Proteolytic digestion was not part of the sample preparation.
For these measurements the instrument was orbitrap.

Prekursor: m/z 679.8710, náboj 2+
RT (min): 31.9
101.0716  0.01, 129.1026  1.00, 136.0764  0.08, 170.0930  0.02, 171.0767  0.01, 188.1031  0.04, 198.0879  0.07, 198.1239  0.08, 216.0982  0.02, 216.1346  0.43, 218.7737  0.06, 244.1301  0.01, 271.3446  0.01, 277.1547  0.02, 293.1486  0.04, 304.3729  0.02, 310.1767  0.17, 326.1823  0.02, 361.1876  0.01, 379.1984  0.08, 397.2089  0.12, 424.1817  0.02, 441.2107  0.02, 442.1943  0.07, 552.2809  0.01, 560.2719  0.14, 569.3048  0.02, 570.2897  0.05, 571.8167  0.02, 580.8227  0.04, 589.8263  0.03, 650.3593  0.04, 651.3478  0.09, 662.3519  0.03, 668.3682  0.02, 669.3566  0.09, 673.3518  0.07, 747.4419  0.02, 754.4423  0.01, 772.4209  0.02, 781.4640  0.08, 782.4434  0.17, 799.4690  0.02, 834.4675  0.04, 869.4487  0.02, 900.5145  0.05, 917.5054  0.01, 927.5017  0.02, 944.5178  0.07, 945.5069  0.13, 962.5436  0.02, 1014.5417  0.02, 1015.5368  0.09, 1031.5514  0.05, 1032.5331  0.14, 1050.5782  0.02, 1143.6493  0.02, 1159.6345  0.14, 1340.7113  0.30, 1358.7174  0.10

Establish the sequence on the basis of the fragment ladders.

With m/z 679.8710 and charge 2+, the precursor has a neutral mass of 1357.727 Da.

For the y series, read from the C-terminus and start from water plus a proton (19.018):
y2 310.1767: +291.1589 = a gap (could be K + Y, in either order)
y3 397.2089: +87.0322 = S
y4 560.2719: +163.0630 = Y
y5 673.3518: +113.0799 = L/I
y6 772.4209: +99.0691 = V
y7 900.5145: +128.0936 = K
y8 1015.5368: +115.0223 = D
y9 1143.6493: +128.1125 = K
MH+ exceeds the last y ion by 215.09, corresponding to a gap (could be N + T, or Q + S, in either order)

b ladder (N-terminus first), start = proton (1.007):
b2 216.0982: +215.0909 = a gap (could be N + T, or Q + S, in either order)
b? 799.4690: +583.3708 = a gap of unknown composition
b? 962.5436: +163.0746 = Y
Taking water and the last b ion from MH+ leaves 378.18 = a gap of unknown composition

Putting the steps together: [215.0909]KDKVLYS[291.1589]. This is not a full sequence. Read L as L or I.

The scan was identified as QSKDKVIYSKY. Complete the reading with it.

Gap 215.0909 -> QS (215.091)
Gap 291.1589 -> KY (291.158)
Its calculated mass is 1357.724 Da, and the precursor gives 1357.727.

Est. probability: 0.99
Peak identities: 310.18 = y2 | 397.21 = y3 | 560.27 = y4 | 673.35 = y5 | 772.42 = y6 | 900.51 = y7 | 1015.54 = y8 | 1143.65 = y9 | 216.10 = b2 | 799.47 = b7 | 962.54 = b8 | 293.15 = y2-NH3 | 379.20 = y3-H2O | 198.09 = b2-H2O | 326.18 = b3-H2O | 441.21 = b4-H2O | 442.19 = b4-NH3 | 569.30 = b5-H2O | 570.29 = b5-NH3 | 668.37 = b6-H2O | 669.36 = b6-NH3 | 781.46 = b7-H2O | 782.44 = b7-NH3 | 944.52 = b8-H2O | 945.51 = b8-NH3 | 1031.55 = b9-H2O | 1032.53 = b9-NH3 | 1159.63 = b10-H2O | 580.82 = b10-NH3^2+ | 101.07 = a1 | 188.10 = a2 | 198.12 = internal SK-H2O | 216.13 = internal SK | 244.13 = internal KD | 277.15 = internal IY | 136.08 = imm(Y)